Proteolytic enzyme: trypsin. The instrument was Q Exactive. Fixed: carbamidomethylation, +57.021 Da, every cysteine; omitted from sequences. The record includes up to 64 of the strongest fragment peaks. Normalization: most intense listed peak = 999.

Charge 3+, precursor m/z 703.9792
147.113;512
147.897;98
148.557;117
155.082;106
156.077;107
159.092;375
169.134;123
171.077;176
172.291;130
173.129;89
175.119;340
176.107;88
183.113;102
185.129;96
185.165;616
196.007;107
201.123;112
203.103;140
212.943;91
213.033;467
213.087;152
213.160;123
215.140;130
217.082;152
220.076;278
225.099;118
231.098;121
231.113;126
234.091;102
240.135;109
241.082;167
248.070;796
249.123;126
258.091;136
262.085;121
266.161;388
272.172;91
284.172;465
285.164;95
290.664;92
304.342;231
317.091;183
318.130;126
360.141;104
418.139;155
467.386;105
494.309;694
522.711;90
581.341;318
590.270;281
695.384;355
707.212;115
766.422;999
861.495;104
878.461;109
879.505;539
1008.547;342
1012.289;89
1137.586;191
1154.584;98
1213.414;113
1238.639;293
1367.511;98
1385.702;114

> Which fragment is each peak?
147.113  y1 +K
284.172  y2 +H
494.309  y4 +PI
581.341  y5 +S
695.384  y6 +N
766.422  y7 +A
879.505  y8 +L
1008.547  y9 +E
1137.586  y10 +E
1238.639  y11 +T
1385.702  y12 +F
248.070  b2 +SC
266.161  y2-H2O
861.495  y8-H2O
707.212  b6-H2O
1213.414  b10-H2O
220.076  a2
185.129  int(LA)
203.103  int(TE-CO)
213.087  int(TE-H2O)
217.082  int(SE)
231.098  int(TE)
231.113  int(FT-H2O)
234.091  int(CT-CO)
249.123  int(FT)
262.085  int(CT)
318.130  int(TSE)
360.141  int(TEE)

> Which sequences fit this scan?
SCCTSEFTEELANSPIHK - 0.99

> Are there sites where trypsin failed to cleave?
It has none.

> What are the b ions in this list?
b2.

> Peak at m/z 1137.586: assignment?
m/z 1137.586, ion y10, the last 10 residues (EELANSPIHK), charge 1+.

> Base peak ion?
The peak at m/z 766.422 comes from y7, that is, the last 7 residues (ANSPIHK), charge 1+.